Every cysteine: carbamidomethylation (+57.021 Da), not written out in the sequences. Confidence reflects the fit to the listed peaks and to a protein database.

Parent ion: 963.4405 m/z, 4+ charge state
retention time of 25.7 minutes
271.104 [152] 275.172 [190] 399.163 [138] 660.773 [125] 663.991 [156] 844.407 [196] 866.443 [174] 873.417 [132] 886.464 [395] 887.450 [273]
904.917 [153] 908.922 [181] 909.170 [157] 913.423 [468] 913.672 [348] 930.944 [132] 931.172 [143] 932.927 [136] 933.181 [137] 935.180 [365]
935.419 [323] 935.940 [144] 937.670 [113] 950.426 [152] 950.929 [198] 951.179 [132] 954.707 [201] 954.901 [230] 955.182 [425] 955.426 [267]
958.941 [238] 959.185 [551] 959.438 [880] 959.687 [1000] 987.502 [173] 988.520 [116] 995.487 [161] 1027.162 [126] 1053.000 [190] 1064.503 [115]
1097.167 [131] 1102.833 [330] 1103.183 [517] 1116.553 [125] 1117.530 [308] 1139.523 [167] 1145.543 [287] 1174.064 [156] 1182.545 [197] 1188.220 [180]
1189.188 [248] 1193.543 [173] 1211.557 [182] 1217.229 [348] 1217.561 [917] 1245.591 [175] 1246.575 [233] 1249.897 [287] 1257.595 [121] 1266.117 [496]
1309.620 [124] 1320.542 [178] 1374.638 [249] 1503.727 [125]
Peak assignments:
275.172 y(2)
886.464 y(7)
987.502 y(8)
1116.553 y(9)
1245.591 y(10)
1374.638 y(11)
866.443 y(14) 2+
995.487 y(16) 2+
663.991 y(16) 3+
1053.000 y(17) 2+
1117.530 y(18) 2+
1174.064 y(19) 2+
1266.117 y(21) 2+
844.407 y(21) 3+
1309.620 y(22) 2+
873.417 y(22) 3+
1064.503 y(27) 3+
1102.833 y(28) 3+
1145.543 y(29) 3+
1188.220 y(30) 3+
1217.229 y(31) 3+
1320.542 b(12)
660.773 b(12) 2+
955.426 b(25) 3+
1257.595 y(21)-NH3 2+
271.104 b(3)-H2O
399.163 b(4)-H2O
958.941 prec-H2O 4+
959.185 prec-NH3 4+
959.438 prec-NH3 4+ 13C
959.687 prec-NH3 4+ 13C2
1217.561 y(31) 3+ 13C
Rank 1: NSSQQDNSSRESPSLEDEETKKEEETPKQEEQK - 99%
Modified residues: none
Mass error: +1.8 ppm
Matched intensity: 57%
Bond coverage: 18 of 32

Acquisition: In terms of species, the sample is from Homo sapiens. Protease used: trypsin. Fragment ions were generated by HCD.